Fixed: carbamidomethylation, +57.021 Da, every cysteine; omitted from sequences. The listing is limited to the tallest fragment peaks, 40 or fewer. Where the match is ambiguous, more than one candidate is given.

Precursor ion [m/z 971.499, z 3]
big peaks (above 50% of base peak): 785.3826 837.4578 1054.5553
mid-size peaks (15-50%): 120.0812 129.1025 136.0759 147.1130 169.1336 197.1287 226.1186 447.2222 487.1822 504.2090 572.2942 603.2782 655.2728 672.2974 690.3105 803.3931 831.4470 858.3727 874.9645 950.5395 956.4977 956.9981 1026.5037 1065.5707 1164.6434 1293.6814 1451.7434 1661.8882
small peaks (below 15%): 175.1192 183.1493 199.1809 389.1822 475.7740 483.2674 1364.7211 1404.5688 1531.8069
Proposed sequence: [Acetyl]-QGYDVSIPVYSPLSAEVDLPEKGPGPR (near certain)
Theoretical neutral mass: 2911.4604 Da; Explained intensity: 50%; Protein: Exostosin-2 (EXT2, Q93063); Position in protein: 224-250; Order not fixed by the main ion series: Q1-I7, P8-V9, P12-L13, P20-K22, G23-P26
Labelled peaks: {"immonium Y": 136.0759, "internal PV-CO": 169.1336, "y1": 175.1192, "internal PV": 197.1287, "internal PVYS": 447.2222, "y9²⁺": 475.7740, "y5": 483.2674, "y16²⁺": 831.4470, "y8": 837.4578, "y17²⁺": 874.9645, "y9": 950.5395, "y18²⁺": 956.4977, "y18²⁺ isotope": 956.9981, "y20²⁺": 1054.5553, "y10": 1065.5707, "y11": 1164.6434, "y12": 1293.6814, "y13": 1364.7211, "y14": 1451.7434, "y16": 1661.8882}

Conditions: Source species: Homo sapiens. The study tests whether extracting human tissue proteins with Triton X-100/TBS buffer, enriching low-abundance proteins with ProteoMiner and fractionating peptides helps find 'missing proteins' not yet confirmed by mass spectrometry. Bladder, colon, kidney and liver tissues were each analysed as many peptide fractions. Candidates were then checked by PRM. Experimental condition: material: bladder tissue; method: LC-MS/MS, Q Exactive HF. Proteolysis: trypsin. The method of fragmentation was HCD.